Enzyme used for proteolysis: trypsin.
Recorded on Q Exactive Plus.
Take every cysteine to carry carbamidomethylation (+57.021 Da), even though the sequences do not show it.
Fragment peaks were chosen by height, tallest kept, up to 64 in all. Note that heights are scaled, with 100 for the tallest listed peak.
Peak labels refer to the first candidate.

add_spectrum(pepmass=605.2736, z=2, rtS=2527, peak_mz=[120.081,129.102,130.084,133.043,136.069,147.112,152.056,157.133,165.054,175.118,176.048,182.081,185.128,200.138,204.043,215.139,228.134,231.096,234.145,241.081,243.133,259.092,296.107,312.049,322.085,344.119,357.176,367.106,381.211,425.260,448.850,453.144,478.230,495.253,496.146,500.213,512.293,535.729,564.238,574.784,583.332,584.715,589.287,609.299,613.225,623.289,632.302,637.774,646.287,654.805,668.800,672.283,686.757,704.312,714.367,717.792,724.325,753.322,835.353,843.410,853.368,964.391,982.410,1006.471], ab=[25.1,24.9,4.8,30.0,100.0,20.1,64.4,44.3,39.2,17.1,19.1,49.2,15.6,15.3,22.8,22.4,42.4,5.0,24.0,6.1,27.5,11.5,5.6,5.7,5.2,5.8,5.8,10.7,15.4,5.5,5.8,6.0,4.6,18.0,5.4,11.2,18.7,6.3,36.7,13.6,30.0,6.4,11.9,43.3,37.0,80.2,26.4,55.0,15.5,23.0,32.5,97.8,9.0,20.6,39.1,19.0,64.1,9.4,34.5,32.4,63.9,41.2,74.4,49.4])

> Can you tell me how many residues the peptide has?
Peptide length = 9 residues.

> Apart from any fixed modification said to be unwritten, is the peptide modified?
Yes, it has phosphorylation on Y4.

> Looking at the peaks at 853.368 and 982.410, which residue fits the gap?
Between the peaks lies a gap of 129.042, matching glutamate (E), for which the residue mass is 129.043.

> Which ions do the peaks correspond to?
175.118 -> y1, 425.260 -> y3, 853.368 -> y6, 982.410 -> y7, 228.134 -> b2, 357.176 -> b3, 200.138 -> a2

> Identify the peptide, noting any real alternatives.
1. INEY[Phospho]GQIHR, 0.95

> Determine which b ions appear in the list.
b2 and b3.

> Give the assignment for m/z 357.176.
m/z 357.176: b3, the first 3 residues (INE), charge 1+.